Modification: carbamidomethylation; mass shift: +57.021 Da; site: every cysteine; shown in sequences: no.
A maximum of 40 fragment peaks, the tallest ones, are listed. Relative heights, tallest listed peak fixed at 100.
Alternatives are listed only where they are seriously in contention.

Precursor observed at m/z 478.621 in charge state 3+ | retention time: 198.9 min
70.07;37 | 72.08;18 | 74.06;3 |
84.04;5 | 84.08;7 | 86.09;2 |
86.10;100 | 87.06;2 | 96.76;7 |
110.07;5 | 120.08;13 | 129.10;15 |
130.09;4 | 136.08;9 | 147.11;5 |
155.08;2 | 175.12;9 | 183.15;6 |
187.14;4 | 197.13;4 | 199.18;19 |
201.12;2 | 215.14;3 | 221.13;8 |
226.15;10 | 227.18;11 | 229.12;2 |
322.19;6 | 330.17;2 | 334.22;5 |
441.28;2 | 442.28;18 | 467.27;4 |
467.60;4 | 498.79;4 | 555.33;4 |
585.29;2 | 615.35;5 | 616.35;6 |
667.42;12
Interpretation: NPLLDTLPKPGLR (secure)
Modified residues: none | Bonds covered: 6 of 12 | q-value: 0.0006 | Neutral mass: 1432.841 Da | Order not shown by the fragments: N1-L3, T6-L7, P8-K9, P10-L12
Annotation:
imm P	70.07
imm T	74.06
imm K-NH3	84.08
imm L/I	86.10
a1	87.06
internal-PG	155.08
y1	175.12
internal-TL-CO	187.14
internal-TL-H2O	197.13
internal-LL-CO	199.18
internal-LD-CO	201.12
internal-TL	215.14
internal-PK	226.15
internal-LL	227.18
internal-LD	229.12
internal-LDT	330.17
y6 2+	334.22
y8 2+	441.28
y4	442.28
y9 2+	498.79
y10 2+	555.33
y6	667.42

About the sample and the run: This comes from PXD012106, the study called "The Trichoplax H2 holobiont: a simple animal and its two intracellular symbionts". Source species: Trichoplax sp. H2. The sample: material: whole animals. The peptides result from digestion with trypsin. The peptide ions were fragmented by HCD; the mass spectrometer was Q Exactive.